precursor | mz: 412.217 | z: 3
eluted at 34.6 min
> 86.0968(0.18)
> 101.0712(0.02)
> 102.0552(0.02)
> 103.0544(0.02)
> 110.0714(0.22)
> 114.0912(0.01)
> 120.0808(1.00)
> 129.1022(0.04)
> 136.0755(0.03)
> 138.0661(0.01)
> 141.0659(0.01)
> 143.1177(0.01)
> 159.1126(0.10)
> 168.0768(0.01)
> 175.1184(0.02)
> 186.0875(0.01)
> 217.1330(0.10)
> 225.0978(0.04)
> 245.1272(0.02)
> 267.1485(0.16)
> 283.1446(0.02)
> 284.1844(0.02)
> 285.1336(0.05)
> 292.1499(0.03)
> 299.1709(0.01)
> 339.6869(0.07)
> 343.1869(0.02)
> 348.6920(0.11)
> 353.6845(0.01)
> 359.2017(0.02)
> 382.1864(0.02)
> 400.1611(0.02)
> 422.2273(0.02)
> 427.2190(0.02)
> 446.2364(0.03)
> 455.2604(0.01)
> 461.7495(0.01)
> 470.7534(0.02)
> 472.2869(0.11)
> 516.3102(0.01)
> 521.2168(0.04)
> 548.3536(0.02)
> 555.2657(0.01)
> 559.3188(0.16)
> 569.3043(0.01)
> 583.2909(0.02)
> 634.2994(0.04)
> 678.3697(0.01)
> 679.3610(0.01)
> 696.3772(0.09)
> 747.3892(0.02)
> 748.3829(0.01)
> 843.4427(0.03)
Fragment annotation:
472.2869,y4
559.3188,y5
696.3772,y6
348.6920,y6++
843.4427,y7
422.2273,y7++
470.7534,y8++
114.0912,y1-H2O
455.2604,y4-NH3
678.3697,y6-H2O
339.6869,y6-H2O++
461.7495,y8-H2O++
267.1485,a2
217.1330,FP-CO internal
225.0978,HS internal
245.1272,FP internal
285.1336,FH internal
382.1864,PFH internal
86.0968,imm. L/I
110.0714,imm. H
120.0808,imm. F
Candidates:
1. FFPFHSPSRL: 99%
Mods: none | Elemental formula: C61H83N15O13 | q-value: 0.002 | Protein: Alpha-crystallin B chain (CRYAB, P02511) | Location: 14-23 | Observed mass: 1233.629 Da | Order not fixed by the main ion series: P7-L10

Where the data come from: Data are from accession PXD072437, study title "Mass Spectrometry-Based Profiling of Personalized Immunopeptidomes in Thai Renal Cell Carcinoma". Species: Homo sapiens. Conditions of this sample: material: kidney tumour tissue; clinical group: renal cell carcinoma; extract: HLA class I immunopeptides (W6/32 immunoprecipitation); fraction: 6. There was no protease digestion in this experiment. The measurements were made on Q Exactive HF.